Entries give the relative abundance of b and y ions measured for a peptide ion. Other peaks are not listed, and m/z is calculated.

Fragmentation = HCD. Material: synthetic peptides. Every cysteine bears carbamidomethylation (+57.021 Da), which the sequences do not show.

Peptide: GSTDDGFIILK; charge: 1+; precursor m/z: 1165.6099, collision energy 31
'147.113' '0.130' = y1+; '260.197' '0.210' = y2+; '373.281' '0.550' = y3+; '486.365' '0.600' = y4+; '533.184' '0.100' = b6+;
'633.433' '0.180' = y5+; '680.252' '0.640' = b7+; '690.455' '0.960' = y6+; '793.336' '1.000' = b8+; '805.482' '0.420' = y7+;
'906.420' '0.950' = b9+; '1019.504' '0.450' = b10+

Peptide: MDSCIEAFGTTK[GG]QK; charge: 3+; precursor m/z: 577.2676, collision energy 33
'147.113' '0.340' = y1+; '247.075' '0.150' = b2+; '275.171' '0.120' = y2+; '462.251' '0.090' = y7++; '494.137' '0.100' = b4+;
'517.309' '0.250' = y3+; '607.221' '0.090' = b5+; '618.357' '0.380' = y4+; '719.405' '0.350' = y5+; '736.264' '0.100' = b6+;
'776.426' '1.000' = y6+; '923.495' '0.350' = y7+; '994.532' '0.250' = y8+; '1123.574' '0.270' = y9+

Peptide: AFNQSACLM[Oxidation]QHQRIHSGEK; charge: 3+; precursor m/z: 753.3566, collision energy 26
'219.113' '0.250' = b2+; '333.156' '0.125' = b3+; '461.214' '0.125' = b4+; '548.246' '0.125' = b5+; '683.836' '0.125' = y11++;
'740.378' '0.062' = y12++; '820.393' '0.312' = y13++; '855.912' '0.500' = y14++; '899.428' '1.000' = y15++; '963.457' '0.375' = y16++;
'1020.479' '0.750' = y17++

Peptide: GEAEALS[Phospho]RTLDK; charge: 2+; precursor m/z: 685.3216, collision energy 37
'147.113' '0.390' = y1+; '187.071' '1.000' = b2+; '258.108' '0.530' = b3+; '262.140' '0.300' = y2+; '375.224' '0.060' = y3+;
'387.151' '0.110' = b4+; '458.188' '0.050' = b5+; '476.271' '0.040' = y4+; '632.373' '0.060' = y5+; '799.371' '0.030' = y6+

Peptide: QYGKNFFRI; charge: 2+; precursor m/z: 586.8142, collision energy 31
'132.102' '0.070' = y1+; '288.203' '0.110' = y2+; '292.129' '0.080' = b2+; '412.742' '0.060' = y6++; '435.271' '0.190' = y3+;
'441.253' '0.100' = y7++; '521.267' '0.710' = b8++; '522.785' '0.150' = y8++; '582.340' '0.390' = y4+; '696.383' '0.840' = y5+;
'824.478' '0.130' = y6+; '881.499' '1.000' = y7+; '1044.562' '0.150' = y8+

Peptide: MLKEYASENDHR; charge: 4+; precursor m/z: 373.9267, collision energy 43
'156.593' '0.070' = y2++; '175.119' '0.560' = y1+; '214.106' '0.020' = y3++; '271.128' '0.020' = y4++; '312.178' '1.000' = y2+;
'379.165' '0.020' = y6++; '427.205' '0.050' = y3+; '502.269' '0.010' = b4+; '541.248' '0.110' = y4+; '670.290' '0.040' = y5+;
'757.322' '0.050' = y6+; '828.359' '0.030' = y7+

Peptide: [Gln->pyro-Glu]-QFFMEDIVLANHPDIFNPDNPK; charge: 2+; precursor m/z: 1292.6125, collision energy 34
'147.113' '0.120' = y1+; '244.166' '0.680' = y2+; '358.208' '0.320' = y3+; '406.176' '0.860' = b3+; '473.235' '0.080' = y4+;
'537.217' '0.720' = b4+; '570.288' '0.710' = y5+; '647.315' '0.030' = y11++; '666.259' '0.440' = b5+; '684.331' '0.240' = y6+;
'704.336' '0.040' = y12++; '739.855' '0.030' = y13++; '781.286' '1.000' = b6+; '796.397' '0.120' = y14++; '831.400' '0.150' = y7+;
'845.931' '0.090' = y15++; '894.370' '0.400' = b7+; '902.473' '0.070' = y16++; '944.484' '0.170' = y8+; '959.987' '0.040' = y17++;
'993.439' '0.280' = b8+; '1024.508' '0.030' = y18++; '1059.510' '0.070' = y9+; '1090.028' '0.020' = y19++; '1106.523' '0.070' = b9+;
'1156.563' '0.830' = y10+; '1163.562' '0.040' = y20++; '1177.560' '0.030' = b10+; '1293.622' '0.190' = y11+; '1407.665' '0.170' = y12+;
'1428.662' '0.110' = b12+; '1478.702' '0.270' = y13+; '1591.786' '0.200' = y14+; '1640.741' '0.060' = b14+; '1690.855' '0.120' = y15+;
'1753.825' '0.020' = b15+; '1803.939' '0.030' = y16+; '1900.894' '0.030' = b16+; '1918.966' '0.030' = y17+

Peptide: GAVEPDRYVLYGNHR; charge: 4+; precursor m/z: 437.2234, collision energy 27
'129.066' '0.120' = b2+; '175.119' '0.050' = y1+; '228.134' '0.060' = b3+; '242.125' '0.040' = y4++; '312.178' '0.020' = y2+;
'323.656' '0.120' = y5++; '357.177' '0.010' = b4+; '380.198' '0.050' = y6++; '426.221' '0.040' = y3+; '454.230' '0.010' = b5+;
'463.906' '0.530' = y11+++; '483.242' '0.310' = y4+; '494.248' '0.030' = b9++; '506.920' '0.030' = y12+++; '539.943' '0.020' = y13+++;
'589.315' '0.050' = y9++; '632.322' '0.030' = b11++; '646.306' '0.350' = y5+; '646.828' '0.040' = y10++; '695.355' '1.000' = y11++;
'759.390' '0.140' = y6+; '759.876' '0.100' = y12++